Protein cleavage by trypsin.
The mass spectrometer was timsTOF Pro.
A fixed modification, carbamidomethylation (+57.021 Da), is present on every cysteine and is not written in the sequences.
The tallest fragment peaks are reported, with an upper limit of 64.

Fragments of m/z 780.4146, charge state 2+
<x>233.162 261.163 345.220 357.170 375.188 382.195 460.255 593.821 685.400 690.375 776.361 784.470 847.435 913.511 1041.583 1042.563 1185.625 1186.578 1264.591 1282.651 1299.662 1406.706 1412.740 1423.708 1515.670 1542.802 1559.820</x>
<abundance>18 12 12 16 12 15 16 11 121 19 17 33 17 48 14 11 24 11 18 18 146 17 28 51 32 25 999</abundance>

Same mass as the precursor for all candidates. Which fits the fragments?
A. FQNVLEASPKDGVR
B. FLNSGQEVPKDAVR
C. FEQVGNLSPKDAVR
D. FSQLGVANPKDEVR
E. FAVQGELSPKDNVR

FLNSGQEVPKDAVR, listed as B. Number of matched b and y ions: 1 for A, 11 for B, 4 for C, 2 for D and 1 for E.

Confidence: very strong, 99%
Peak identities: 233.162 a(2) | 261.163 b(2) | 345.220 y(3) | 460.255 y(4) | 685.400 y(6) | 776.361 b(7) | 784.470 y(7) | 913.511 y(8) | 1041.583 y(9) | 1185.625 y(11) | 1282.651 y(12)-NH3 | 1299.662 y(12) | 1412.740 y(13) | 1559.820 precursor